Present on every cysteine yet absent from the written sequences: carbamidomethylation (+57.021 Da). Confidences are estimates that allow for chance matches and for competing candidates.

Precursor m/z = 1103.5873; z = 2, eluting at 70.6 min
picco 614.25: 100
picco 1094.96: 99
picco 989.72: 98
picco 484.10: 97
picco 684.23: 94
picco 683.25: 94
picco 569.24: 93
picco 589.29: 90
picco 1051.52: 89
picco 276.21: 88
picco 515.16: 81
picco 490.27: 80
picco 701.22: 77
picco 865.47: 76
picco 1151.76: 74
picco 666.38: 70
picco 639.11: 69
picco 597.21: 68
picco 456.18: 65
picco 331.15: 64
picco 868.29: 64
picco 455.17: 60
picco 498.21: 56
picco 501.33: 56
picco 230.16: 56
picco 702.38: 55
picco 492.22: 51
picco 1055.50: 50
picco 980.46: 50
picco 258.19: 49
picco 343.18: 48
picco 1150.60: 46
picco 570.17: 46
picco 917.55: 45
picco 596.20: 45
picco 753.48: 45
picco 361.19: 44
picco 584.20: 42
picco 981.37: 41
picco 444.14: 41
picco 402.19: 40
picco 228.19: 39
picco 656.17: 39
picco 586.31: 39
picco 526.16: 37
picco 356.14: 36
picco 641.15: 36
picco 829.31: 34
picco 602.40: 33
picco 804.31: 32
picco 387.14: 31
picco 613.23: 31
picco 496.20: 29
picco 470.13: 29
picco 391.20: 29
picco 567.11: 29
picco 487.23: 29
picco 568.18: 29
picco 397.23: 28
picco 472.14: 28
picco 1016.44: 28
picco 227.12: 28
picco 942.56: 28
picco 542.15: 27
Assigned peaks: 276.21: y(2), 391.20: y(3), 492.22: y(4), 868.29: y(7), 1151.76: y(10), 989.72: y(17)²⁺, 829.31: b(7), 942.56: b(8), 1055.50: b(9), 1094.96: parent-H2O²⁺
Possible peptides:
#1 IDTLRDDIIGLITQFTDEK | confident
Modified residues: none | Chemical formula: C97H160N24O34 | Calculated monoisotopic mass: 2205.1529 Da | Precursor mass error: +3.2 ppm | Intensity explained: 18% | Cleavages seen: 8 of 18 | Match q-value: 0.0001 | From protein: AB hydrolase superfamily protein YfhM (yfhM, O31581) | Neutral mass: 2205.160 Da | Residues the ladder does not order: I1-D2, T3-D7, G10-I12, T13-F15, E18-K19

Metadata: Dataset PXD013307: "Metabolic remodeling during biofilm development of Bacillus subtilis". Sample species: Bacillus subtilis subsp. subtilis NCIB 3610 = ATCC 6051 = DSM 10. The sample: strain: NCIB 3610; material: pellicle biofilm cells; time: 28 h. Proteins were subjected to digestion with trypsin. The data were collected using HCD fragmentation. The fragment scans are low resolution (about ±0.5 m/z).